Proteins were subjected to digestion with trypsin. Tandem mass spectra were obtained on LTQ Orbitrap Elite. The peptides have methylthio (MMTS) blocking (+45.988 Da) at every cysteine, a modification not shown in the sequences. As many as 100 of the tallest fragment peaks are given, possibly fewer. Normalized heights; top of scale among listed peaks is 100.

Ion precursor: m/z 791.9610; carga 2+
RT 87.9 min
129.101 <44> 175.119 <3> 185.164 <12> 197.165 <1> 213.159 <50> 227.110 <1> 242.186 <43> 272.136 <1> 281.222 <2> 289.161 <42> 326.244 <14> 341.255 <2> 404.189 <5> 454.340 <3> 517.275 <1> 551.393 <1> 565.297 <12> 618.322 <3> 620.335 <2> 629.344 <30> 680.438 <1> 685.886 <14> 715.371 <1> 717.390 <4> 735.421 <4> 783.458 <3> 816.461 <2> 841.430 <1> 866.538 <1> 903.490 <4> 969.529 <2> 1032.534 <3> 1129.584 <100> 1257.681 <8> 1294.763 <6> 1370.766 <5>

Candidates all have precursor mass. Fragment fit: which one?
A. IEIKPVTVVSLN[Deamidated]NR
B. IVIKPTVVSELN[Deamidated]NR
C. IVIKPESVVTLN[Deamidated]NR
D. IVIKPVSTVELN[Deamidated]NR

Option C, IVIKPESVVTLN[Deamidated]NR. A count of matched b and y ions gives 8 for A, 17 for B, 23 for C and 17 for D.

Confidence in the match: 0.99
Peak annotations:
m/z 175.12: y1
m/z 185.16: a2
m/z 213.16: b2
m/z 242.19: IK internal
m/z 272.14: y2-NH3
m/z 289.16: y2
m/z 326.24: b3
m/z 341.26: VIK internal
m/z 404.19: y3
m/z 454.34: b4
m/z 517.28: y4
m/z 551.39: b5
m/z 565.30: y10²⁺
m/z 618.32: y5
m/z 620.34: y11-H2O²⁺
m/z 629.34: y11²⁺
m/z 680.44: b6
m/z 685.89: y12²⁺
m/z 717.39: y6
m/z 735.42: y13²⁺
m/z 816.46: y7
m/z 866.54: b8
m/z 903.49: y8
m/z 1032.53: y9
m/z 1129.58: y10
m/z 1257.68: y11
m/z 1294.76: b12
m/z 1370.77: y12